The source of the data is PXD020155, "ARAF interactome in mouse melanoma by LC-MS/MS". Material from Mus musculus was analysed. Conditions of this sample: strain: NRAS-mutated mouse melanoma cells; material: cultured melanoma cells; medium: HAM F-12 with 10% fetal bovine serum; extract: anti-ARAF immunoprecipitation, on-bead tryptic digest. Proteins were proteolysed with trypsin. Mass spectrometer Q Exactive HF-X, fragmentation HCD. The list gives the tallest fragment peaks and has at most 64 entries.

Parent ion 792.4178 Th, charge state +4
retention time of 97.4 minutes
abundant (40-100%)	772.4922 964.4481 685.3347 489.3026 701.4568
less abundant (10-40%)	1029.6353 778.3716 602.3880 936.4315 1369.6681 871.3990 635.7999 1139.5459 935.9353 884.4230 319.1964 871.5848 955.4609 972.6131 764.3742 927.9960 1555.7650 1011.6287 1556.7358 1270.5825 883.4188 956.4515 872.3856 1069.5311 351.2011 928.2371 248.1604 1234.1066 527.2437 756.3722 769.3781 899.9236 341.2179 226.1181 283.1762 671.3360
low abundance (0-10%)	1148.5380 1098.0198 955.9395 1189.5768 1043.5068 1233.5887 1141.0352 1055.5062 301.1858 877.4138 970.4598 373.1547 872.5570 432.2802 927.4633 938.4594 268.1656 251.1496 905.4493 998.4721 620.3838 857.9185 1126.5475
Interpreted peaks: 248.16 y2; 319.20 y3; 432.28 y4; 489.30 y5; 602.39 y6; 701.46 y7; 772.49 y8; 972.61 y10; 1029.64 y11; 620.38 y13++; 884.42 b8; 955.46 b9; 1270.58 b11; 635.80 b11++; 1369.67 b12; 685.33 b12++; 1555.77 b13; 778.37 b13++; 871.40 b14++; 935.94 b15++; 964.45 b16++; 1069.53 b18++; 1098.02 b19++; 1148.54 b20++; 1233.59 b22++; 301.19 y3-H2O; 1011.63 y11-H2O; 938.46 b9-NH3; 769.38 b13-H2O++; 955.94 b16-NH3++; 1139.55 b20-H2O++; 1189.58 b21-NH3++; 268.17 int GPL; 341.22 int AVIG; 936.43 b15++ 13C
Putative IDs:
#1 IGFSEGRHAWEVWWEGPLGTVAVIGIATK (prob. 99%)
Modifications: none; Formula: C149H220N38O39; Calculated mass: 3165.6400 Da; Backbone bonds with an ion: 18 of 28; From protein: F-box/SPRY domain-containing protein 1 (Fbxo45, Q8K3B1)